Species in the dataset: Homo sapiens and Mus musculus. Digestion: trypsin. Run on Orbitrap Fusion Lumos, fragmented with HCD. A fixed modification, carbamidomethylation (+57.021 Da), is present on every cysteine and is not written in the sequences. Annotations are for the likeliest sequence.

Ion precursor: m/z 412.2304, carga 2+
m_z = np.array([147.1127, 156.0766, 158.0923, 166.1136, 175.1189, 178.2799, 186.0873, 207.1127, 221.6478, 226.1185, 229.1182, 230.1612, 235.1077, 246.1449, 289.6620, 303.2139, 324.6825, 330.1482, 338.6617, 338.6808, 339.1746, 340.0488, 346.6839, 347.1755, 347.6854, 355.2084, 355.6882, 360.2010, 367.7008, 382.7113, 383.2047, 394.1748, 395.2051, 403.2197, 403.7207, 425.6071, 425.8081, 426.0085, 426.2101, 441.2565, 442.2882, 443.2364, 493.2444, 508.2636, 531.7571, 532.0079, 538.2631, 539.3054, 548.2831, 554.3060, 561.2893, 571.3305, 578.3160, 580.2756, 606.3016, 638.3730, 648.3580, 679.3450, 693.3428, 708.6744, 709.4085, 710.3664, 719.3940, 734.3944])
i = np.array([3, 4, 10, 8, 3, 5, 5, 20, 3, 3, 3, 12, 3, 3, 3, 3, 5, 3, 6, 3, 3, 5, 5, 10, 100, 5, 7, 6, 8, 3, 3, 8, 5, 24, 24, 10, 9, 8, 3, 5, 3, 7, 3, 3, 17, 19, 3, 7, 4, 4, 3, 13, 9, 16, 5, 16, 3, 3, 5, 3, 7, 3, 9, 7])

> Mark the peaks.
246.1449 is y2 +NL | 383.2047 is y3 +H | 539.3054 is y4 +R | 638.3730 is y5 +V | 709.4085 is y6 +A | 355.2084 is y6++ | 186.0873 is b2 +NA | 441.2565 is b4 +VR | 578.3160 is b5 +H | 289.6620 is b5++ | 346.6839 is b6++ +N | 229.1182 is y2-NH3 | 561.2893 is b5-NH3 | 158.0923 is a2 | 403.7207 is parent-NH3++

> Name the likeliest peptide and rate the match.
NAVRHNL
Reliability: 99%

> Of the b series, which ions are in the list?
b2, b4, b5 and b6.

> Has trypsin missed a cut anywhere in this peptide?
1, namely after R4.

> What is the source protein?
Forkhead box protein P4 (FOXP4, Q8IVH2, Homo sapiens), residues 513 to 519; it is shared, with other genes numbering 5.